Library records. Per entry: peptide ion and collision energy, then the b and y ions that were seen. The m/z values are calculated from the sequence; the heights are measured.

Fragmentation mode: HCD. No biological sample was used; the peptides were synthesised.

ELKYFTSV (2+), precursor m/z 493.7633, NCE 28
[118.086 0.63] "y1"
[205.118 1.00] "y2"
[243.134 0.04] "b2"
[306.166 0.07] "y3"
[371.229 0.03] "b3"
[453.234 0.02] "y4"
[534.292 0.05] "b4"
[616.298 0.02] "y5"
[681.361 0.08] "b5"
[744.393 0.27] "y6"
[782.408 0.14] "b6"
[857.477 0.03] "y7"
[869.440 0.10] "b7"

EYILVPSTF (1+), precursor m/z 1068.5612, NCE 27
[267.134 0.12] "y2"
[293.113 0.20] "b2"
[354.166 0.04] "y3"
[406.197 0.76] "b3"
[451.219 1.00] "y4"
[519.281 0.61] "b4"
[550.287 0.12] "y5"
[618.350 0.19] "b5"

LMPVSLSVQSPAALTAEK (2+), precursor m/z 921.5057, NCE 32
[147.113 0.18] "y1"
[245.132 0.30] "b2"
[276.155 0.10] "y2"
[342.185 0.18] "b3"
[347.193 0.19] "y3"
[441.253 0.05] "b4"
[448.240 0.49] "y4"
[528.285 0.15] "b5"
[561.324 0.27] "y5"
[632.361 0.21] "y6"
[641.369 0.06] "b6"
[701.383 0.04] "y14++"
[728.401 0.04] "b7"
[799.443 0.39] "y16++"
[800.451 0.96] "y8"
[887.483 0.90] "y9"
[955.528 0.06] "b9"
[1015.542 0.76] "y10"
[1114.610 0.51] "y11"
[1201.642 1.00] "y12"
[1314.726 0.30] "y13"
[1401.758 0.60] "y14"
[1500.827 0.06] "y15"
[1597.880 0.17] "y16"

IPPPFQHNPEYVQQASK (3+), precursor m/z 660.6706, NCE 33
[147.113 0.07] "y1"
[211.144 0.37] "b2"
[234.145 0.16] "y2"
[305.182 0.14] "y3"
[308.197 0.02] "b3"
[433.241 0.11] "y4"
[525.267 0.24] "y9++"
[561.299 0.16] "y5"
[579.291 0.06] "b10++"
[582.288 0.02] "y10++"
[650.818 0.03] "y11++"
[660.367 0.18] "y6"
[660.822 0.03] "b11++"
[788.381 0.02] "y13++"
[823.431 0.22] "y7"
[836.908 0.23] "y14++"
[838.415 0.02] "b14++"
[885.434 1.00] "y15++"
[931.478 0.02] "b8"
[933.960 0.07] "y16++"
[952.473 0.06] "y8"
[1049.526 0.35] "y9"
[1163.569 0.05] "y10"
[1300.628 0.03] "y11"

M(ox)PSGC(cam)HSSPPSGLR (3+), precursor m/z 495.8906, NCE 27
[175.119 0.03] "y1"
[245.095 0.12] "b2"
[265.158 0.05] "y5++"
[313.685 1.00] "y6++"
[343.623 0.12] "b6++"
[345.224 0.03] "y3"
[357.201 0.03] "y7++"
[387.139 0.18] "b7++"
[430.655 0.13] "b8++"
[432.257 0.13] "y4"
[529.309 0.61] "y5"
[549.180 0.02] "b5"
[577.772 0.12] "y11++"
[621.288 0.47] "y12++"
[626.362 0.74] "y6"
[669.815 0.62] "y13++"
[686.238 0.04] "b6"
[713.394 0.29] "y7"
[800.426 0.19] "y8"
[860.303 0.08] "b8"
[937.485 0.01] "y9"

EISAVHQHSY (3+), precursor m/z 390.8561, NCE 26
[182.081 0.04] "y1"
[269.113 0.09] "y2"
[336.148 0.11] "y5++"
[385.683 0.15] "y6++"
[406.172 0.03] "y3"
[421.201 0.18] "y7++"
[464.717 1.00] "y8++"
[521.259 0.02] "y9++"
[534.231 0.04] "y4"
[671.290 0.09] "y5"
[770.358 0.03] "y6"

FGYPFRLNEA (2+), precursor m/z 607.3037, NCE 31
[205.097 0.11] "b2"
[368.160 0.04] "b3"
[423.727 0.21] "y7++"
[505.259 0.02] "y8++"
[602.326 0.03] "y5"
[749.394 0.11] "y6"
[768.383 0.02] "b6"
[846.447 1.00] "y7"
[881.467 0.01] "b7"
[995.510 0.04] "b8"
[1009.510 0.06] "y8"
[1066.532 0.12] "y9"

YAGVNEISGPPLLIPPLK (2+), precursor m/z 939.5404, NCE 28
[235.108 0.04] "b2"
[292.129 0.09] "b3"
[357.250 0.04] "y3"
[391.198 0.04] "b4"
[454.302 1.00] "y4"
[505.241 0.02] "b5"
[567.386 0.05] "y5"
[634.283 0.08] "b6"
[680.471 0.01] "y6"
[747.367 0.08] "b7"
[834.399 0.03] "b8"
[891.421 0.03] "b9"
[987.660 0.17] "y9"
[1044.682 0.17] "y10"
[1131.714 0.38] "y11"
[1198.610 0.01] "b12"
[1244.798 0.11] "y12"
[1311.694 0.03] "b13"
[1373.840 0.04] "y13"
[1424.778 0.07] "b14"
[1487.883 0.07] "y14"

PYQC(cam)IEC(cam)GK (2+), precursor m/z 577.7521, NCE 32
[147.113 0.25] "y1"
[204.134 0.36] "y2"
[261.123 0.62] "b2"
[364.165 1.00] "y3"
[389.182 0.25] "b3"
[493.208 0.54] "y4"
[606.292 0.22] "y5"
[766.322 0.79] "y6"
[894.381 0.71] "y7"
[1057.444 0.85] "y8"

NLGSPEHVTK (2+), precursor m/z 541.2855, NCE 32
[147.113 0.04] "y1"
[228.134 0.38] "b2"
[248.160 0.08] "y2"
[285.156 0.08] "b3"
[347.229 0.03] "y3"
[355.695 0.09] "y6++"
[372.188 0.04] "b4"
[399.211 0.04] "y7++"
[427.722 0.03] "y8++"
[484.288 0.14] "y4"
[613.330 0.02] "y5"
[710.383 0.44] "y6"
[797.415 0.15] "y7"
[834.410 0.02] "b8"
[854.437 1.00] "y8"
[967.521 0.02] "y9"

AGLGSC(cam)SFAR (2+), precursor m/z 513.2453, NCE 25
[129.066 0.03] "b2"
[175.119 0.04] "y1"
[242.150 0.13] "b3"
[246.156 0.04] "y2"
[299.171 0.07] "b4"
[320.647 0.02] "y5++"
[364.163 0.03] "y6++"
[386.203 0.03] "b5"
[392.674 0.06] "y7++"
[393.224 0.04] "y3"
[449.216 0.42] "y8++"
[477.727 0.13] "y9++"
[480.257 0.13] "y4"
[640.287 0.23] "y5"
[727.319 0.28] "y6"
[784.341 1.00] "y7"
[897.425 0.06] "y8"
[954.446 0.03] "y9"

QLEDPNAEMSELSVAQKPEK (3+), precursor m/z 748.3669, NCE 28
[147.113 0.06] "y1"
[242.150 0.10] "b2"
[371.193 0.04] "b3"
[373.208 0.25] "y3"
[443.753 0.02] "y8++"
[500.295 0.04] "y9++"
[501.303 0.12] "y4"
[608.333 0.06] "y11++"
[629.362 0.02] "y5"
[673.853 0.08] "y12++"
[700.399 0.23] "y6"
[738.374 0.10] "y13++"
[773.893 0.12] "y14++"
[799.467 0.13] "y7"
[830.914 0.08] "y15++"
[879.441 1.00] "y16++"
[886.499 0.31] "y8"
[897.395 0.06] "b8"
[936.954 0.27] "y17++"
[999.583 0.13] "y9"
[1001.475 0.23] "y18++"
[1058.017 0.02] "y19++"
[1128.626 0.06] "y10"
[1215.658 0.08] "y11"
[1346.698 0.02] "y12"